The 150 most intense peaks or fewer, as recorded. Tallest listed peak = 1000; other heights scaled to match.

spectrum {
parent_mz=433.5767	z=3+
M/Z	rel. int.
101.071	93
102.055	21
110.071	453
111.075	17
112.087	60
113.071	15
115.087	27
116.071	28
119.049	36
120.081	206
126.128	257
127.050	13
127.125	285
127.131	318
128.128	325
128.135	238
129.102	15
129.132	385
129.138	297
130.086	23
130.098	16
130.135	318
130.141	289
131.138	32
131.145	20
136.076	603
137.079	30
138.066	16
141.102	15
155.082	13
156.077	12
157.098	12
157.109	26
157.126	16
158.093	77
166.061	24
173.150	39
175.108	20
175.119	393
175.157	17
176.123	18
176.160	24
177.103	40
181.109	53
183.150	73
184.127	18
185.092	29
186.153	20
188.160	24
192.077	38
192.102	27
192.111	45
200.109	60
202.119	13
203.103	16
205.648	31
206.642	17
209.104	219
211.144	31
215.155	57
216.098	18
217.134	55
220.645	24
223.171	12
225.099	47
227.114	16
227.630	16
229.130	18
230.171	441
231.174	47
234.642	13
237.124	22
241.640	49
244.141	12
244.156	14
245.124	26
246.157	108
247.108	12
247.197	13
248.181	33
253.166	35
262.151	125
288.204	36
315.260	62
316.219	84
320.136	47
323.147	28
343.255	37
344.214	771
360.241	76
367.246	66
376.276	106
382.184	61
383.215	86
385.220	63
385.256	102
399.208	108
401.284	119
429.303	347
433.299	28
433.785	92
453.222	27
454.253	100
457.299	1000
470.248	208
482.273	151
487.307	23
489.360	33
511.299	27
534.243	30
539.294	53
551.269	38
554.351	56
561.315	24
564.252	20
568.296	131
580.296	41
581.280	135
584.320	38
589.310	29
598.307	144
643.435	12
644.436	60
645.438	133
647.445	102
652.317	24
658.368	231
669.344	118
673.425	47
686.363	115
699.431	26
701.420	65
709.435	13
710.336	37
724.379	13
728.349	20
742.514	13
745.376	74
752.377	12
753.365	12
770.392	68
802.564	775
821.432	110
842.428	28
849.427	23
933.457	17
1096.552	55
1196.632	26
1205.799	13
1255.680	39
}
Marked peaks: {"175.119": "y1 +R", "262.151": "y2 +S", "399.208": "y3 +H", "200.109": "y3++", "470.248": "y4 +A", "598.307": "y5 +Q", "745.376": "y6 +F", "842.428": "y7 +P", "344.214": "b1 +[+229.1629]-N", "457.299": "b2 +I", "554.351": "b3 +P", "701.420": "b4 +F", "157.109": "y1-H2O", "158.093": "y1-NH3", "244.141": "y2-H2O", "245.124": "y2-NH3", "382.184": "y3-NH3", "453.222": "y4-NH3", "227.114": "y4-NH3++", "580.296": "y5-H2O", "581.280": "y5-NH3", "728.349": "y6-NH3", "316.219": "a1", "429.303": "a2", "673.425": "a4", "181.109": "internal AH-CO", "183.150": "internal IP-CO", "209.104": "internal AH", "211.144": "internal IP", "225.099": "internal HS", "101.071": "Q immonium", "110.071": "H immonium", "112.087": "R-NH3 immonium", "120.081": "F immonium", "230.171": "whole tag", "126.128": "reporter", "127.125": "reporter", "127.131": "reporter", "128.128": "reporter", "128.135": "reporter", "129.132": "reporter", "129.138": "reporter", "130.135": "reporter", "130.141": "reporter", "131.138": "reporter", "131.145": "reporter", "111.075": "H immonium iso1", "176.123": "y1 iso1", "231.174": "whole tag iso1"}
Ranking:
* [+229.1629]-NIPFQAHSR (prob. 99%)
Modified residues: a TMT 6/10/11-plex tag on the N-terminus; Intensity explained: 60%; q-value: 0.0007; Source protein: Probable RNA-binding protein 19 (RBM19, Q9Y4C8); Neutral mass: 1297.708 Da

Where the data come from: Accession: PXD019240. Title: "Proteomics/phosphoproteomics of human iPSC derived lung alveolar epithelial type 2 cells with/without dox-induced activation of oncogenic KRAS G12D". The sample is from Homo sapiens. Conditions of this sample: strain: iPSC line with NKX2-1 GFP and SFTPC tdTomato reporters; material: iPSC-derived alveolar epithelial type 2 cells; genotype: doxycycline-inducible KRAS G12D in AAVS1; extract: whole proteome; tmt mix: doxycycline vs vehicle. The enzyme used for digestion was trypsin. Note that the instrument was Q Exactive HF-X. Fragments with a clear isotope pattern were recalculated as singly charged ions.